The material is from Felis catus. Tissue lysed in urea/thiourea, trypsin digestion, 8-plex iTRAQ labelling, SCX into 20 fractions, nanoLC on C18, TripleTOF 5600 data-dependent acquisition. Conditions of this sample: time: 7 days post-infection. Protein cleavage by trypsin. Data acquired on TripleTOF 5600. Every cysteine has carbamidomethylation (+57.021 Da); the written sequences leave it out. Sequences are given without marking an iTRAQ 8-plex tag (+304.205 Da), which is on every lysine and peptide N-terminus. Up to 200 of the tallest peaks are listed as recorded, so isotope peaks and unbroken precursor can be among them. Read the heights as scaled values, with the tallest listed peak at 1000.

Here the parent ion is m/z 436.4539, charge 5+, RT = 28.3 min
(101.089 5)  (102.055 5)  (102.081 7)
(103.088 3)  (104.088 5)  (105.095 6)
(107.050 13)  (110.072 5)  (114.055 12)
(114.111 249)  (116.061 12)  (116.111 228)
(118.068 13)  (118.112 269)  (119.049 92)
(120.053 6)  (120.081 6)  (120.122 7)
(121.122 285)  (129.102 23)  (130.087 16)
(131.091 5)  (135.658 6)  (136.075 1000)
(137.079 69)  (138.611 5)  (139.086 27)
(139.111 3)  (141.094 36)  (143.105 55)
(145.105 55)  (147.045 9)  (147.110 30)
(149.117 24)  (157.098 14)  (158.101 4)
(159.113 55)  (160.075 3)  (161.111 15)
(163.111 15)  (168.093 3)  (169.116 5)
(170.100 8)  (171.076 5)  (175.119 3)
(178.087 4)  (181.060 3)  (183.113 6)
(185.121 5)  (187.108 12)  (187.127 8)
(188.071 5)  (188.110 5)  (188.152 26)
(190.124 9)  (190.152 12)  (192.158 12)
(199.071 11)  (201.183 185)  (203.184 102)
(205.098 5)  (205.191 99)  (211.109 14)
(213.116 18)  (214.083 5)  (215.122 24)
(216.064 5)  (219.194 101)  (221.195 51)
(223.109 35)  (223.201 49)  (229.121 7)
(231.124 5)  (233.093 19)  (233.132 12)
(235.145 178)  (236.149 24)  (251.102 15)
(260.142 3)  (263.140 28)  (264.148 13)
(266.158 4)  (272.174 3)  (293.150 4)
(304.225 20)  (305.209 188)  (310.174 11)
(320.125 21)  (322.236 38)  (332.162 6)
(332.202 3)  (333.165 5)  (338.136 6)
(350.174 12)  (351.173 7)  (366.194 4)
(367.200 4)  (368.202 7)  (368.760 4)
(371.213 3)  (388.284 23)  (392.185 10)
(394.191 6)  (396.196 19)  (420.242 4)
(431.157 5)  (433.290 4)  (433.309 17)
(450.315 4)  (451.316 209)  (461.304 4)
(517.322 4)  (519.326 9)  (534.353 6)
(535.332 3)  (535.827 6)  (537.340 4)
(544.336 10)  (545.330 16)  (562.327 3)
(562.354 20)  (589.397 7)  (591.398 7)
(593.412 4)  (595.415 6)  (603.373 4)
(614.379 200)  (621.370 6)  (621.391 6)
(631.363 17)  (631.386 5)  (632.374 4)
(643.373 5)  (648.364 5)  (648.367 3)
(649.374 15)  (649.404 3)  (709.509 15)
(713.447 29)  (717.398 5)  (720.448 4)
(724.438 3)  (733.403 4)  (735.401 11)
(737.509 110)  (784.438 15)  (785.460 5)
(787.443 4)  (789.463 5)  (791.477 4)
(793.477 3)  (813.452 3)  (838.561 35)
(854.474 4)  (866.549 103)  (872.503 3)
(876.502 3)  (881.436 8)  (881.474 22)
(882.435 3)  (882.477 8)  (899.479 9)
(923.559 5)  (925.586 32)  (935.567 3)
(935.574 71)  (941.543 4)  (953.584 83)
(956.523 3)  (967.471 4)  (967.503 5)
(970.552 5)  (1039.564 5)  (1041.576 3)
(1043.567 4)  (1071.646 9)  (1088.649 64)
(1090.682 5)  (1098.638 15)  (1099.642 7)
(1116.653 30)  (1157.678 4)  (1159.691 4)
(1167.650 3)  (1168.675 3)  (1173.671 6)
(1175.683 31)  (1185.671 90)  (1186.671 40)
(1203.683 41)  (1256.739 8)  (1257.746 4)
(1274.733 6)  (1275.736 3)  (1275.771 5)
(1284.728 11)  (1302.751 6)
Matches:
1. KESYSVYVYK: 0.99
Modified residues: only the fixed ones
Chemical formula: C81[13C]21H160N21[15N]3O27
Theoretical neutral mass: 2177.2500 Da
Error: -7.8 ppm
Share of listed intensity explained: 67%
Backbone bonds with an ion: 9 of 9
Residues the ladder does not order: none
Explained peaks:
102.055 → imm(E)
114.111 → tag reporter
116.111 → tag reporter
118.112 → tag reporter
120.122 → tag reporter
121.122 → tag reporter
136.075 → imm(Y)
137.079 → imm(Y) isotope
159.113 → internal-SV-CO
187.108 → internal-SV
223.109 → internal-SY-CO
233.093 → internal-SY-H2O
235.145 → internal-VY-CO
236.149 → internal-VY-CO isotope
251.102 → internal-SY
263.140 → internal-VY
305.209 → whole tag
320.125 → internal-SYS-H2O
338.136 → internal-SYS
433.309 → y(1)-H2O
451.316 → y(1)
614.379 → y(2)
709.509 → a(1)
713.447 → y(3)
733.403 → b(7) 2+
737.509 → b(1)
838.561 → a(2)
866.549 → b(2)
876.502 → y(4)
925.586 → a(3)
935.574 → b(3)-H2O
953.584 → b(3)
1088.649 → a(4)
1098.638 → b(4)-H2O
1099.642 → b(4)-H2O isotope
1116.653 → b(4)
1175.683 → a(5)
1185.671 → b(5)-H2O
1186.671 → b(5)-H2O isotope
1203.683 → b(5)
1284.728 → b(6)-H2O
1302.751 → b(6)